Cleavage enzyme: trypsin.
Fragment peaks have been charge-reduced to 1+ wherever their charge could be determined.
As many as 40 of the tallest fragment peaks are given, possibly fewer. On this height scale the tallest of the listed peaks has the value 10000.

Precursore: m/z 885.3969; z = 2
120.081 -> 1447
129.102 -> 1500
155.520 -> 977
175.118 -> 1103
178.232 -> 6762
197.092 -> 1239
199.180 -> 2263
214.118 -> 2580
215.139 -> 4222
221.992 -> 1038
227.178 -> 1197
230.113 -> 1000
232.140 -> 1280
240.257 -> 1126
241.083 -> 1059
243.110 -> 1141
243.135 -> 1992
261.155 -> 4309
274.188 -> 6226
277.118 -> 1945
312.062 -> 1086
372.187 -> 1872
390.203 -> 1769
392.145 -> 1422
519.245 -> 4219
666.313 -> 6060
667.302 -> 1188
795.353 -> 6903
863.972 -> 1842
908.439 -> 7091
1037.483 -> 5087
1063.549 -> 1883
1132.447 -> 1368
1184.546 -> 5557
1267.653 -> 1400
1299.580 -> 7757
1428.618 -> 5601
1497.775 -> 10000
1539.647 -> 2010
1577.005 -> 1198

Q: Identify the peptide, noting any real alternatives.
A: VNQEDFELEFEENK
Assignment confidence: 99%
Alternatives: n/a

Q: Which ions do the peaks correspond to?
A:
120.081,immonium F
129.102,y1-H2O
197.092,b2-NH3
214.118,b2
215.139,EL-CO internal
243.110,NQ internal
243.135,EL internal
261.155,y2
277.118,FE internal
372.187,y3-H2O
390.203,y3
392.145,EDF internal
519.245,y4
666.313,y5
795.353,y6
908.439,y7
1037.483,y8
1184.546,y9
1299.580,y10
1428.618,y11
1539.647,y12-NH3

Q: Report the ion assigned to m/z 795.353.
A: The annotation at m/z 795.353 is y6, which stands for the last 6 residues (EFEENK), charge 1+.

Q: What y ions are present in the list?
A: y2, y3, y4, y5, y6, y7, y8, y9, y10 and y11.

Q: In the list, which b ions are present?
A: b2.